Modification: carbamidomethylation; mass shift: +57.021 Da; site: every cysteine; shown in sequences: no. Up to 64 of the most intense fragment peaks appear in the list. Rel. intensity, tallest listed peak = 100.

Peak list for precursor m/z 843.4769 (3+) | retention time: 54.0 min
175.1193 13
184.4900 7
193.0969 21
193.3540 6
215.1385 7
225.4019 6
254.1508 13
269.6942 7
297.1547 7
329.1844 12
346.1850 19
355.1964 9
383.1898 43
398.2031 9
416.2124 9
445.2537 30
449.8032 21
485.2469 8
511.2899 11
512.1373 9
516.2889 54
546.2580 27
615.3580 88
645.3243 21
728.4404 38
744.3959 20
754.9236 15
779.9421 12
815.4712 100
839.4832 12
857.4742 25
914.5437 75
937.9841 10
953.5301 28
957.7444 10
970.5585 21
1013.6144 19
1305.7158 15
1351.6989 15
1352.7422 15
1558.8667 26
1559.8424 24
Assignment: NSITLTNLIPGVEYVVSIVAVNGR (confident)
Modifications: none | Chemical formula: C113H190N30O35 | Calculated mass: 2527.4010 Da | Intensity explained: 76% | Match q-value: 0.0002 | Observed mass: 2527.409 Da | Order not fixed by the main ion series: N1-T4, L5-N7, P10-V12, N22-G23
Ion assignments: 175.1193 y1; 215.1385 int. IT; 254.1508 int. PGV; 297.1547 b3-H2O; 329.1844 int. LTN; 346.1850 y3; 398.2031 b4-H2O; 416.2124 b4; 445.2537 y4; 511.2899 b5-H2O; 516.2889 y5; 546.2580 int. PGVEY; 615.3580 y6; 645.3243 int. PGVEYV; 728.4404 y7; 744.3959 b7; 779.9421 y15^2+; 815.4712 y8; 857.4742 b8; 914.5437 y9; 953.5301 b9-NH3; 970.5585 b9; 1013.6144 y10; 1305.7158 y12; 1352.7422 b13; 1558.8667 y15

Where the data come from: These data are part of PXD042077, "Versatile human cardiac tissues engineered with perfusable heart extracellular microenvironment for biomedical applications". Source species: Sus scrofa domesticus. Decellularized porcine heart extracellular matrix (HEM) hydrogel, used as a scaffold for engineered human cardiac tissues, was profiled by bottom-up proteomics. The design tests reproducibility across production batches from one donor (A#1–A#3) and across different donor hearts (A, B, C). Recorded for this sample: material: decellularized heart extracellular matrix hydrogel. The enzyme used for digestion was trypsin. Acquisition details: instrument Q Exactive HF, fragmentation HCD.